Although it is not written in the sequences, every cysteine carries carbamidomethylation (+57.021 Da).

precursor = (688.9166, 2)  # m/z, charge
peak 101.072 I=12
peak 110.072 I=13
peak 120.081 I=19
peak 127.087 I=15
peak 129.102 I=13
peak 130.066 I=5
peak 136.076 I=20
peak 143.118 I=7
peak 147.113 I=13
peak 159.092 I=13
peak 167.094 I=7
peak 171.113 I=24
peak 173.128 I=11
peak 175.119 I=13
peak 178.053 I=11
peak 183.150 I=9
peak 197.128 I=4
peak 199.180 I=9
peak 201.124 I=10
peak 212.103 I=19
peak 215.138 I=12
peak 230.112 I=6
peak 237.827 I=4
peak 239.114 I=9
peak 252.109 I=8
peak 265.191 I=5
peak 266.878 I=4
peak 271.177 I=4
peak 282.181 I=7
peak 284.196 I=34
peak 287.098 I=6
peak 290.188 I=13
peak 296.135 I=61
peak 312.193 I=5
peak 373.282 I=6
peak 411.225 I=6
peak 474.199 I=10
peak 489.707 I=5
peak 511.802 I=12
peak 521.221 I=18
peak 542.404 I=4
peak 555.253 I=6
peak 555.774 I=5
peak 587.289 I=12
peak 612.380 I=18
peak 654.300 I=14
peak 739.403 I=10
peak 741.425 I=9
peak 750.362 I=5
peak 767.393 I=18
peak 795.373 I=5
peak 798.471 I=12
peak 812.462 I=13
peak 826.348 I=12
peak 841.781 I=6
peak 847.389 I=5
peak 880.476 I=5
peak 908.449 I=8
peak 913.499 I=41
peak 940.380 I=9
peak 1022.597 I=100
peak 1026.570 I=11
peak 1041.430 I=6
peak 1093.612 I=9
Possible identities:
#1 AVLAPLAEPVLQR | 0.99
Modifications: none
Chemical formula: C63H109N17O17
Theoretical neutral mass: 1375.8187 Da
Precursor error: -0.1 ppm
Explained intensity: 31%
Bond coverage: 7 of 12
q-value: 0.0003
Neutral mass: 1375.819 Da
Order not shown by the fragments: A1-V2, P5-L6, P9-Q12
Fragment matches:
1022.597: y9+
284.196: b3+
171.113: b2+
612.380: y5+
175.119: y1+
812.462: y7+
511.802: y9++
101.072: immonium Q
741.425: y6+
143.118: a2+
282.181: internal LAP
411.225: internal PLAE

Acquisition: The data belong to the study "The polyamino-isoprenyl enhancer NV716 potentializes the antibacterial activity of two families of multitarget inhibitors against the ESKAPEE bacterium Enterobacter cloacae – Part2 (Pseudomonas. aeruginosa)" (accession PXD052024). The sample was prepared from Pseudomonas aeruginosa BWHPSA046. Lysate (1 mg/mL) incubated with CyC32yne 200 µM or DMSO overnight; click reaction with desthiobiotin-PEG3-azide; acetone precipitation; streptavidin enrichment; in-gel trypsin digestion; nanoLC-MS/MS on Q Exactive Plus (HCD). Experimental condition: strain: PAO1; material: total cell lysate; extract: streptavidin enrichment of desthiobiotin-clicked proteins. The peptides result from digestion with trypsin. Run on Q Exactive Plus. Fragments with a clear isotope pattern were recalculated as singly charged ions.